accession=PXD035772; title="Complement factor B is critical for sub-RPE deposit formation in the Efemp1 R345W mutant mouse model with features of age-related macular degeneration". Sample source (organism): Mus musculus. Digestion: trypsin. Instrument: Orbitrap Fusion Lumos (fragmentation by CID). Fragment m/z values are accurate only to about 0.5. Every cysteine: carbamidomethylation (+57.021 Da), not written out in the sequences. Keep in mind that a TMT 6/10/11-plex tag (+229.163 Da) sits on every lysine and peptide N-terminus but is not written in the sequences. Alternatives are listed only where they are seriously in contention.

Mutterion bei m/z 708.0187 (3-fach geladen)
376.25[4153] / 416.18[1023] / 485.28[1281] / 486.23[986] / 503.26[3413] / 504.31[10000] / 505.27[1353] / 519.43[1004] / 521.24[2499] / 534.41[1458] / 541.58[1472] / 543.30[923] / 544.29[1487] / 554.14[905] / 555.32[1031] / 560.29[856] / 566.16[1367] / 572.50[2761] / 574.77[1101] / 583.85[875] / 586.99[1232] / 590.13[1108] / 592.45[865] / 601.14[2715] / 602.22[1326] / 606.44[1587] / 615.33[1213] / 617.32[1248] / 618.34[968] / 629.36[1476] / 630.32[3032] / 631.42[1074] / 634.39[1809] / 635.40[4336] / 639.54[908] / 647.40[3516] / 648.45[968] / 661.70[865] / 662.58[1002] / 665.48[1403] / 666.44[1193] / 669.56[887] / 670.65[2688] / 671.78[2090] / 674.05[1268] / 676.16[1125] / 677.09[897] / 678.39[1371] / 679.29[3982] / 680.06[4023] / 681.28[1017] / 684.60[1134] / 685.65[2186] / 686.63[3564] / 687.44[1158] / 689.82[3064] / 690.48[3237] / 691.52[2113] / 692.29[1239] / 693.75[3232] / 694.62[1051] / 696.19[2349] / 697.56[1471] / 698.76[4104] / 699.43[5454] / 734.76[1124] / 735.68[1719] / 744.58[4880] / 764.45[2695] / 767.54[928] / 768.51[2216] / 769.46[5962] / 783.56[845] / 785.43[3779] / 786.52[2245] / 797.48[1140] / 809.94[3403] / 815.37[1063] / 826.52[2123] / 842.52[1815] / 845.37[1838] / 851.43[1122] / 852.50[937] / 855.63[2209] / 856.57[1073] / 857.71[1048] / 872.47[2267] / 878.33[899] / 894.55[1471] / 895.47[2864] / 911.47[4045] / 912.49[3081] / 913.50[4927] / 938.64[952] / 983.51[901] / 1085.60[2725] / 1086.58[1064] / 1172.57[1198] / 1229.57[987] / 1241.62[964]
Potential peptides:
1) LEYESSFSGEEMQK 99%
Formula: C87[13C]8H146N18[15N]2O32S
Intensity explained: 23%
Cleavages seen: 6 of 13
Protein match: Peptidyl-prolyl cis-trans isomerase FKBP4 (Fkbp4, P30416)
Position in protein: 300-313
Peptide ends: one end was not made by the enzyme
Residues the ladder does not order: L1-S5, S6-F7, E10-M12
Fragment ions: 376.25: y1, 504.31: y2, 519.43: y7²⁺, 851.43: b5, 1085.60: b7, 543.30: b7²⁺, 1172.57: b8, 586.99: b8²⁺, 1229.57: b9, 615.33: b9²⁺, 809.94: b12²⁺, 635.40: y3 or b3, 680.06: y10²⁺ or b10²⁺, 744.58: y11²⁺ or b11²⁺, 764.45: y4 or b4, 505.27: y2+i, 1086.58: b7+i